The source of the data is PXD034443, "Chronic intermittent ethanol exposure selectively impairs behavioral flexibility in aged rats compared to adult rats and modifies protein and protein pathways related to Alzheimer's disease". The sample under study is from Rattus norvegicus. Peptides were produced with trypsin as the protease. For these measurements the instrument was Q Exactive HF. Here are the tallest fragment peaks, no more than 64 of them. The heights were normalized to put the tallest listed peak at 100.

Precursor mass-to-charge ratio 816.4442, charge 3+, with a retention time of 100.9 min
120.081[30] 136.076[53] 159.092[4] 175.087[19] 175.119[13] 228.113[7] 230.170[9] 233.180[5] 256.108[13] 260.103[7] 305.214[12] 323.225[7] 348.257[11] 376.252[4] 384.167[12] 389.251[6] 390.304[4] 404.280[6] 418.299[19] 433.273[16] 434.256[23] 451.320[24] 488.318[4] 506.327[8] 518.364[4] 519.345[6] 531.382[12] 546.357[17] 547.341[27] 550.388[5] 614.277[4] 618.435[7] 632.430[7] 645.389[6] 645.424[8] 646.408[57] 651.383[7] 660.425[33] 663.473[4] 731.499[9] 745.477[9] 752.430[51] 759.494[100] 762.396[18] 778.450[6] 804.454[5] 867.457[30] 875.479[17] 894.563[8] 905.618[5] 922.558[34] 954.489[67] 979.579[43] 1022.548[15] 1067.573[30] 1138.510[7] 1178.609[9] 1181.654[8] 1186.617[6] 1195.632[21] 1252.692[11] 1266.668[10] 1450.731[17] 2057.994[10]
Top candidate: (+304.21)-LLDLYGW(+15.99)AQLSDTYVTLR, probability 0.90
Molecular formula: C107[13C]7H176N24[15N]2O33
Calculated monoisotopic mass: 2446.3069 Da
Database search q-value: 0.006
Source protein: Beta-adducin (Add2, Q05764)
Species: Rattus norvegicus
Ions assigned: 175.12 y1, 389.25 y3, 488.32 y4, 651.38 y5, 752.43 y6, 867.46 y7, 954.49 y8, 1067.57 y9, 1195.63 y10, 1266.67 y11, 418.30 b1, 531.38 b2, 646.41 b3, 759.49 b4, 922.56 b5, 979.58 b6, 1181.65 b7, 1252.69 b8, 1178.61 y10-17, 1450.73 y12-18, 390.30 a1, 731.50 a4, 894.56 a5, 260.10 int(GW(+15.99)), 136.08 immonium Y, 159.09 immonium W, 305.21 tag ion